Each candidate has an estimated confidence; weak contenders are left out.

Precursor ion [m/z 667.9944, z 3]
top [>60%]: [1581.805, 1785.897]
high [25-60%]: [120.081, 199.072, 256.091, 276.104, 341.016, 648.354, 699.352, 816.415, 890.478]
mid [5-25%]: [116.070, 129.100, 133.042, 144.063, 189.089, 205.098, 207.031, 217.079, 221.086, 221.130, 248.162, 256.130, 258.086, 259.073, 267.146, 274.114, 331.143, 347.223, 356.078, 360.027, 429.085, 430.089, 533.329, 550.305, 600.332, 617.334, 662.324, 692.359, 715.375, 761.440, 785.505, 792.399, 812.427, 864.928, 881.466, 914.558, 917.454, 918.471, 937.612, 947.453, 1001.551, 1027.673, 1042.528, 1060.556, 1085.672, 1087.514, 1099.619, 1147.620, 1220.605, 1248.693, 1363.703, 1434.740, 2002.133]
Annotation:
116.07	y2-NH3++
120.08	immonium F
129.10	y1-H2O
189.09	a2
199.07	b2-H2O
205.10	internal-GF
217.08	b2
248.16	y2
256.09	b3-H2O
347.22	y3
533.33	y5
648.35	y6
662.32	precursor-NH3+++
761.44	y7
864.93	y15++
890.48	y8
1001.55	y9-NH3
1147.62	y10
1248.69	y11
1363.70	y12
1434.74	y13
1581.81	y14
1785.90	y16
Assignment: DTGFFADTEKELDSVVTK
Reliability: secure, 99%
Molecular formula: C88H136N20O33; Precursor error: +1.7 ppm; Share of listed intensity explained: 45%; Observed mass: 2000.961 Da; Order not shown by the fragments: D1-T2, E9-K10, S14-V15, T17-K18

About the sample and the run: Organism(s): Sus scrofa domesticus. Sample details: material: spermatozoa. Proteins were digested with trypsin. The spectra were recorded on TripleTOF 5600.